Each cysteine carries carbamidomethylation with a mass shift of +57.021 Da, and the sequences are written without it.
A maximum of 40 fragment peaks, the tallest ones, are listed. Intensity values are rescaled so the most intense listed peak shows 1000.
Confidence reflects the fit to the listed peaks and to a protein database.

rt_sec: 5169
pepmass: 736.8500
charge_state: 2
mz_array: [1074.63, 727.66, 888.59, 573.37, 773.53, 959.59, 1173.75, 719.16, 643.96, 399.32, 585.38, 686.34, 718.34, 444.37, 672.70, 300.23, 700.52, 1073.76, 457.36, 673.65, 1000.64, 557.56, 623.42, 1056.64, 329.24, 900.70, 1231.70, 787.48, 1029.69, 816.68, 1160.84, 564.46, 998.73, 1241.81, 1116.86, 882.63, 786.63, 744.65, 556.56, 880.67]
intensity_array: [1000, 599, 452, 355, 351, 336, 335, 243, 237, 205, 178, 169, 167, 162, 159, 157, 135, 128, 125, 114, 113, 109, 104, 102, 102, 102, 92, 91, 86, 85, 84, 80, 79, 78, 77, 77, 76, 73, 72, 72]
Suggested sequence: GELVDADSIEMAGR(+10.01), probability 0.99
PTMs: a heavy SILAC label on R14; Molecular formula: C53[13C]6H99N13[15N]4O24S; Precursor mass error: +0.1 ppm; Intensity explained: 71%; Bonds covered: 10 of 13; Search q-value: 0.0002; From protein: Cell division protein FtsA (ftsA, P63764); Residues: 220-233; Precursor neutral mass: 1471.685 Da; Residues the ladder does not order: G1-E2, M11-A12, G13-R14
Assignments:
300.23: b3
399.32: b4
444.37: y4
573.37: y5
585.38: b6
643.96: y12^2+
686.34: y6
700.52: b7
727.66: parent-H2O^2+
773.53: y7
787.48: b8
882.63: b9-H2O
888.59: y8
900.70: b9
959.59: y9
1029.69: b10
1056.64: y10-H2O
1074.63: y10
1173.75: y11
1231.70: b12

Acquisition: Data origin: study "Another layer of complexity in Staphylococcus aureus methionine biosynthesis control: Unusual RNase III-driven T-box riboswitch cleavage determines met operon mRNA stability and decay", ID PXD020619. The sample was taken from Staphylococcus aureus subsp. aureus str. Newman. Cleaved with trypsin. Ion dissociation was performed by CID. Expect fragment mass errors of up to 0.5 m/z.